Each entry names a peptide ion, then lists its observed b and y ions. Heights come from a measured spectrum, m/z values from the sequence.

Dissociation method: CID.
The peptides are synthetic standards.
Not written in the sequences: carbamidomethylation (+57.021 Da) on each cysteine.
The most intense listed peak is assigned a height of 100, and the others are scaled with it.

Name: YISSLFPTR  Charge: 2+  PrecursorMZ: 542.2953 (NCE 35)
277.155 = 24 = b2
364.187 = 5 = b3
373.219 = 19 = y3
451.219 = 4 = b4
520.288 = 52 = y4
564.303 = 20 = b5
633.372 = 7 = y5
711.371 = 12 = b6
720.404 = 8 = y6
807.436 = 100 = y7
808.424 = 19 = b7
920.520 = 1 = y8

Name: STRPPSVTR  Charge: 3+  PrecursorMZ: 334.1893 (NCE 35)
189.087 = 5 = b2
276.167 = 3 = y2
313.666 = 5 = b6^2
328.690 = 100 = y6^2
345.188 = 1 = b3
363.201 = 2 = b7^2
375.235 = 4 = y3
406.741 = 29 = y7^2
457.264 = 7 = y8^2
462.267 = 24 = y4

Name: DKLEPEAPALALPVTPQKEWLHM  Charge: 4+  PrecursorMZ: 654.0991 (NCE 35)
392.198 = 2 = b7^2
455.904 = 8 = y11^3
476.243 = 2 = b9^2
486.256 = 3 = b4
493.599 = 4 = y12^3
532.785 = 6 = b10^2
568.303 = 27 = b11^2
583.309 = 1 = b5
585.292 = 2 = y9^2
586.281 = 1 = y4
611.003 = 51 = y16^3
624.845 = 26 = b12^2
633.691 = 1 = b18^3
634.826 = 8 = y10^2
683.353 = 100 = y11^2
710.047 = 6 = y19^3
712.351 = 4 = b6
739.895 = 20 = y12^2
775.413 = 24 = y13^2
776.426 = 8 = b21^3
783.388 = 11 = b7
790.756 = 2 = y21^3
821.956 = 1 = b16^2
831.955 = 8 = y14^2
833.454 = 3 = y22^3
867.474 = 4 = y15^2
916.000 = 9 = y16^2
951.478 = 3 = b9
1135.599 = 5 = b11

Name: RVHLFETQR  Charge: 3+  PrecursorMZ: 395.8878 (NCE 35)
128.592 = 3 = b2^2
175.119 = 10 = y1
197.121 = 8 = b3^2
202.616 = 1 = y3^2
253.664 = 23 = b4^2
256.177 = 5 = b2
303.178 = 7 = y2
327.198 = 23 = b5^2
340.672 = 12 = y5^2
404.225 = 36 = y3
442.243 = 6 = b7^2
465.743 = 5 = y7^2
506.320 = 61 = b4
515.277 = 13 = y8^2
533.268 = 100 = y4
653.388 = 4 = b5
680.336 = 49 = y5
793.420 = 4 = y6

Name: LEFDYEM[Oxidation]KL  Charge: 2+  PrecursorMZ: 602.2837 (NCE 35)
243.134 = 42 = b2
260.197 = 5 = y2
390.202 = 6 = b3
407.232 = 8 = y3
481.220 = 20 = y7^2
505.229 = 9 = b4
536.275 = 34 = y4
545.742 = 9 = y8^2
668.293 = 8 = b5
699.338 = 16 = y5
797.335 = 5 = b6
814.365 = 23 = y6
944.371 = 11 = b7
961.434 = 100 = y7
1072.466 = 7 = b8
1090.476 = 5 = y8

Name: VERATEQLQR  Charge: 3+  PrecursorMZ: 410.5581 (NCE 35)
175.119 = 14 = y1
208.634 = 6 = y3^2
229.118 = 10 = b2
272.664 = 12 = y4^2
279.156 = 6 = b5^2
303.178 = 47 = y2
337.185 = 6 = y5^2
343.677 = 47 = b6^2
385.219 = 8 = b3
416.262 = 37 = y3
456.257 = 8 = b4
464.248 = 24 = b8^2
501.278 = 37 = y8^2
528.278 = 10 = b9^2
544.320 = 57 = y4
557.304 = 27 = b5
565.799 = 100 = y9^2
673.363 = 4 = y5
686.347 = 14 = b6
814.405 = 8 = b7

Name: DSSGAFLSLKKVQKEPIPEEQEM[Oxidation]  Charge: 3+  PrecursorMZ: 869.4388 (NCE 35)
295.096 = 1 = y2
418.157 = 2 = b5
423.154 = 1 = y3
565.225 = 2 = b6
617.346 = 1 = b12^2
678.309 = 3 = b7
681.240 = 2 = y5
736.851 = 1 = y12^2
745.422 = 9 = b14^2
765.341 = 2 = b8
778.292 = 45 = y6
800.898 = 11 = y13^2
809.944 = 12 = b15^2
858.470 = 2 = b16^2
915.012 = 100 = b17^2
921.487 = 3 = y15^2
963.538 = 3 = b18^2
965.004 = 13 = y16^2
988.429 = 7 = y8
1021.546 = 12 = y17^2
1028.060 = 12 = b19^2
1092.581 = 21 = b20^2
1095.080 = 19 = y18^2
1117.472 = 2 = y9
1130.598 = 4 = y19^2
1134.615 = 2 = b11
1156.610 = 33 = b21^2
1159.109 = 8 = y20^2
1202.625 = 7 = y21^2
1221.132 = 35 = b22^2
1233.684 = 1 = b12
1245.567 = 2 = y10
1246.141 = 1 = y22^2

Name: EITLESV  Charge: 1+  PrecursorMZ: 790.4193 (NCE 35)
243.134 = 5 = b2
334.161 = 4 = y3
344.182 = 26 = b3
447.245 = 8 = y4
457.266 = 17 = b4
548.293 = 22 = y5
586.308 = 100 = b5
673.340 = 77 = b6

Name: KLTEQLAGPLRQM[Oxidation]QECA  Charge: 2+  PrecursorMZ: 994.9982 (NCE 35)
472.277 = 15 = b4
695.334 = 8 = y12^2
713.419 = 23 = b6
782.281 = 8 = y6
784.456 = 54 = b7
805.938 = 23 = b14^2
841.478 = 23 = b8
870.459 = 46 = b15^2
874.409 = 23 = y15^2
930.951 = 8 = y16^2
938.531 = 31 = b9
950.474 = 69 = b16^2
1051.466 = 23 = y8
1148.519 = 46 = y9
1205.540 = 100 = y10
1207.716 = 31 = b11
1276.577 = 62 = y11
1335.774 = 15 = b12
1389.661 = 23 = y12
1482.810 = 15 = b13
1517.720 = 15 = y13

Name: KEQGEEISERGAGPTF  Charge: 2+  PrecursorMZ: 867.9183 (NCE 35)
258.145 = 4 = b2
267.134 = 2 = y2
364.187 = 10 = y3
386.203 = 4 = b3
421.208 = 8 = y4
443.225 = 1 = b4
492.245 = 3 = y5
549.267 = 8 = y6
572.267 = 9 = b5
593.789 = 2 = b10^2
622.299 = 3 = b11^2
657.818 = 13 = b12^2
686.329 = 8 = b13^2
701.310 = 15 = b6
705.368 = 38 = y7
734.855 = 6 = b14^2
739.350 = 4 = y14^2
785.379 = 45 = b15^2
803.871 = 7 = y15^2
814.394 = 27 = b7
834.410 = 24 = y8
901.426 = 5 = b8
921.442 = 100 = y9
1030.469 = 15 = b9
1034.526 = 57 = y10
1163.569 = 51 = y11
1186.570 = 22 = b10
1243.591 = 9 = b11
1292.612 = 11 = y12
1314.628 = 26 = b12
1349.633 = 43 = y13
1371.650 = 15 = b13
1477.692 = 22 = y14
1606.734 = 22 = y15